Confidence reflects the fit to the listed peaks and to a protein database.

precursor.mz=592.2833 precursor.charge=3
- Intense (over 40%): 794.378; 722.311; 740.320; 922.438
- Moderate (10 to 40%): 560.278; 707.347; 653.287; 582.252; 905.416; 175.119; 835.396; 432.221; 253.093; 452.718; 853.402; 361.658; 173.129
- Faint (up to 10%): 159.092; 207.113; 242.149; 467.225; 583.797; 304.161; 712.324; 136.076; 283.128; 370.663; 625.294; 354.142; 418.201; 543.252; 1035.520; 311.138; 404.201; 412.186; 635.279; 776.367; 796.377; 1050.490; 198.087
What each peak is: y1 at 175.12 | y2 at 304.16 | y3 at 432.22 | y4 at 560.28 | y5 at 707.35 | y6 at 794.38 | y7 at 922.44 | y8 at 1035.52 | b2 at 253.09 | b3 at 354.14 | b4 at 467.23 | b5 at 582.25 | b6 at 653.29 | b7 at 740.32 | b7(2+) at 370.66 | b8 at 853.40 | y4-NH3 at 543.25 | y6-H2O at 776.37 | y7-NH3 at 905.42 | y7-H2O(2+) at 452.72 | b6-H2O at 635.28 | b7-H2O at 722.31 | b7-H2O(2+) at 361.66 | b8-H2O at 835.40 | b8-H2O(2+) at 418.20 | b10-H2O at 1050.49 | a6 at 625.29 | a7 at 712.32 | internal-LQ at 242.15
Sequences that fit:
  HDTLDASLQSFQQER (0.99)
Calculated monoisotopic mass: 1773.8282 Da; Share of listed intensity explained: 89%; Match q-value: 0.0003; Organism: Mus musculus; Order taken from the database: H1-D2

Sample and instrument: The material is from Mus musculus. The sample: material: brain. The peptides come from proteins digested with trypsin. Data were collected on Q Exactive.